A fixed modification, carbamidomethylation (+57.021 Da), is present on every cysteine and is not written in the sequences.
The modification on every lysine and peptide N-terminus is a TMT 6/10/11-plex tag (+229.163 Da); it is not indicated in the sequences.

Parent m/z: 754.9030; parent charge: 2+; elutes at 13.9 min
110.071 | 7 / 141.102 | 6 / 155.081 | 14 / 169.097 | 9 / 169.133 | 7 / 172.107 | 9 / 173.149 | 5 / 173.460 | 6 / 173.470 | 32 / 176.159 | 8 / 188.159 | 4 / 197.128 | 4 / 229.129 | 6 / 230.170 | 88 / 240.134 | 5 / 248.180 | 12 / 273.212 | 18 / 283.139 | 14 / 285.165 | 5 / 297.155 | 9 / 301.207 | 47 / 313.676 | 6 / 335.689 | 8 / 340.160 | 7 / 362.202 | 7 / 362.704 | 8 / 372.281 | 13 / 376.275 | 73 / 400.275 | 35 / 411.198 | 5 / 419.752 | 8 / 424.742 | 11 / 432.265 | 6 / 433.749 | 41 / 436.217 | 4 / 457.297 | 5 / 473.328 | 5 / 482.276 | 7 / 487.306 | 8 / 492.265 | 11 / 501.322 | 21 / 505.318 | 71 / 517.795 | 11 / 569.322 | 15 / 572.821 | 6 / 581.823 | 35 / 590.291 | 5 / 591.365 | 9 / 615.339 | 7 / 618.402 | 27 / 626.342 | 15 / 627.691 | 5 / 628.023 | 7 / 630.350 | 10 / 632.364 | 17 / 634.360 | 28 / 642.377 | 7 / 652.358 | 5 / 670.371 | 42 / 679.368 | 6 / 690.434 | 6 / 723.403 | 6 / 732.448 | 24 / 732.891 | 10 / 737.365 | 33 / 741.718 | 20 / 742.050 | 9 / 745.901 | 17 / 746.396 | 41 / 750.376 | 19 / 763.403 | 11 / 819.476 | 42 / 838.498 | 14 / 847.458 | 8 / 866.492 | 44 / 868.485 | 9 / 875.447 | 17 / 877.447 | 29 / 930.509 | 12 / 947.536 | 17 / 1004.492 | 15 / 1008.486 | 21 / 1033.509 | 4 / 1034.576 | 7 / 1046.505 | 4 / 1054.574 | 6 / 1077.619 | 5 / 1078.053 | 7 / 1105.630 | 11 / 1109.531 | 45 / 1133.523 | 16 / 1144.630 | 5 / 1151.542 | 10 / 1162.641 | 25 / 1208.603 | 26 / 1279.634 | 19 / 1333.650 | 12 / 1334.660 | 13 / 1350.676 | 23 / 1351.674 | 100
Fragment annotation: 376.275 = y1+ +K, 505.318 = y2+ +E, 634.360 = y3+ +E, 763.403 = y4+ +E, 877.447 = y5+ +N, 1008.486 = y6+ +M, 1109.531 = y7+ +T, 1208.603 = y8+ +V, 301.207 = b1+ +A, 400.275 = b2+ +V, 501.322 = b3+ +T, 632.364 = b4+ +M, 875.447 = b6+ +NE, 1004.492 = b7+ +E, 1133.523 = b8+ +E, 487.306 = y2-H2O+, 273.212 = a1+, 372.281 = a2+, 473.328 = a3+, 847.458 = a6+, 745.901 = precursor-H2O++, 230.170 = tag ion
Rank 1: AVTMNEEEK - 0.99
PTMs: only the fixed ones
Elemental formula: C58[13C]8H111N13[15N]2O22S
Explained intensity: 37%
Cleavages seen: 8 of 8
Source protein: Alpha,alpha-trehalose phosphate synthase subunit-like protein (CTHT_0055710, G0SC30)
Location: 576-584
Taxon: Chaetomium thermophilum
Neutral mass: 1507.791 Da

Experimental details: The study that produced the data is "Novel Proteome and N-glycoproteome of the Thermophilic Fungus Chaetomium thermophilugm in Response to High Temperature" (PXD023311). Sample organism: Thermochaetoides thermophila. Sample details: strain: CGMCC 3.17990; material: mycelium; medium: CCM medium; time: 3 days growth; temperature: 30, 50 and 55 °C mixed in one TMT set; fraction: 3. The enzyme used for digestion was trypsin. Precursors were fragmented using HCD; instrument: Q Exactive Plus.